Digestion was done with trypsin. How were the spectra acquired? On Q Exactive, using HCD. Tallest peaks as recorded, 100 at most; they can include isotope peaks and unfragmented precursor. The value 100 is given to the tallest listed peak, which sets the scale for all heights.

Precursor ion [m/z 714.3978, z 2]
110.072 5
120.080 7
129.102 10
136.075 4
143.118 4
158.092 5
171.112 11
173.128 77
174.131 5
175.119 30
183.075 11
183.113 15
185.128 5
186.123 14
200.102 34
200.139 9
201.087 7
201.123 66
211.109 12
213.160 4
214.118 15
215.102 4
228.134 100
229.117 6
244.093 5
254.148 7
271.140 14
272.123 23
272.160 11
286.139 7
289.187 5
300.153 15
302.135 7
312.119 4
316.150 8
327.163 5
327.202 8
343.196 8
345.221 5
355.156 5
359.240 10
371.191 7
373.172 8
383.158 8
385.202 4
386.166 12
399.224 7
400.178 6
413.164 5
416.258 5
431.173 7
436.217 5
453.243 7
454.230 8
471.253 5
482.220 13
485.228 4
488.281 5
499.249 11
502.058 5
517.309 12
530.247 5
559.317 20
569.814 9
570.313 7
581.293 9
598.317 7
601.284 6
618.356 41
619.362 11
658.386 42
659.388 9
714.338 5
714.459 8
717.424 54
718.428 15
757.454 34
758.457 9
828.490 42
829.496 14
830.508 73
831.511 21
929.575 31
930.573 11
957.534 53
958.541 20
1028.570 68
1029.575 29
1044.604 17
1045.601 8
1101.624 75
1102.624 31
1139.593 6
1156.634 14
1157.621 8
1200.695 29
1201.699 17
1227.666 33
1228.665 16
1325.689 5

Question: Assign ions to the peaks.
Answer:
* 158.092 = y1-NH3
* 173.128 = a2
* 174.131 = a2 isotope
* 175.119 = y1
* 183.113 = b2-H2O
* 201.123 = b2
* 254.148 = b3-H2O
* 271.140 = internal-AQA
* 272.123 = internal-AEA
* 272.160 = b3
* 300.153 = internal-EAV
* 359.240 = y3
* 371.191 = internal-AEAV
* 399.224 = internal-EAVV
* 453.243 = b5-H2O
* 454.230 = b5-NH3
* 471.253 = b5
* 488.281 = y4
* 559.317 = y5
* 569.814 = y11-H2O 2+
* 570.313 = y11-H2O 2+ isotope
* 658.386 = y6
* 659.388 = y6 isotope
* 757.454 = y7
* 758.457 = y7 isotope
* 828.490 = y8
* 829.496 = y8 isotope
* 957.534 = y9
* 958.541 = y9 isotope
* 1028.570 = y10
* 1029.575 = y10 isotope
* 1139.593 = y11-NH3
* 1156.634 = y11
* 1227.666 = y12
* 1228.665 = y12 isotope

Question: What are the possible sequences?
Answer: TVAQAEAVVAELAR
Confidence in the match: 99%

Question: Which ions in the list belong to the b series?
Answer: b2, b3 and b5.